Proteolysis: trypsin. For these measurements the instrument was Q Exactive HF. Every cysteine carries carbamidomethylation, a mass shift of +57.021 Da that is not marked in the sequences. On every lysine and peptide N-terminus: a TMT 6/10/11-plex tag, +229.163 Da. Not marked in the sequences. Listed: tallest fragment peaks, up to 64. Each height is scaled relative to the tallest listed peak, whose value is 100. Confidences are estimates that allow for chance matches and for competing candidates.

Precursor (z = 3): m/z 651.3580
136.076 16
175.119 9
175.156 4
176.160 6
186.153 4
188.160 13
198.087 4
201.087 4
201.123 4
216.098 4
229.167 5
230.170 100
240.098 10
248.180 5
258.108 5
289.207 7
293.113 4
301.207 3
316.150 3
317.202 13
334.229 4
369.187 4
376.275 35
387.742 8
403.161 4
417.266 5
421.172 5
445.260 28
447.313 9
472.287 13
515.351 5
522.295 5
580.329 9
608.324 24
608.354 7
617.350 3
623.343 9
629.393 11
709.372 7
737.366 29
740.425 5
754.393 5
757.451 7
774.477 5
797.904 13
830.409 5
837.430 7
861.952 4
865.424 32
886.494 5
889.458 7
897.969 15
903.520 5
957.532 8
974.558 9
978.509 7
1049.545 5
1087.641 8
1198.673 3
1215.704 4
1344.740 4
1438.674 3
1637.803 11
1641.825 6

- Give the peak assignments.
  376.275 [y1], 774.477 [y4], 387.742 [y4++], 903.520 [y5], 974.558 [y6], 1087.641 [y7], 1215.704 [y8], 608.354 [y8++], 1344.740 [y9], 317.202 [b1], 445.260 [b2], 608.324 [b3], 737.366 [b4], 865.424 [b5], 978.509 [b6], 1049.545 [b7], 515.351 [y2-NH3], 629.393 [y3-NH3], 757.451 [y4-NH3], 886.494 [y5-NH3], 957.532 [y6-NH3], 1198.673 [y8-NH3], 289.207 [a1], 417.266 [a2], 580.329 [a3], 709.372 [a4], 837.430 [a5], 201.087 [internal AE], 240.098 [internal EQ-H2O], 258.108 [internal EQ], 293.113 [internal YE], 403.161 [internal QYE-H2O], 421.172 [internal QYE], 136.076 [imm Y], 230.170 [whole tag]

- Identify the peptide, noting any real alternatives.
  SQYEQLAEQNRK, near certain, 99%

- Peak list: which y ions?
  y1, y4, y5, y6, y7, y8 and y9.

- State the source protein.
  Keratin, type I cytoskeletal 10 (KRT10, P13645, Homo sapiens), residues 323 to 334.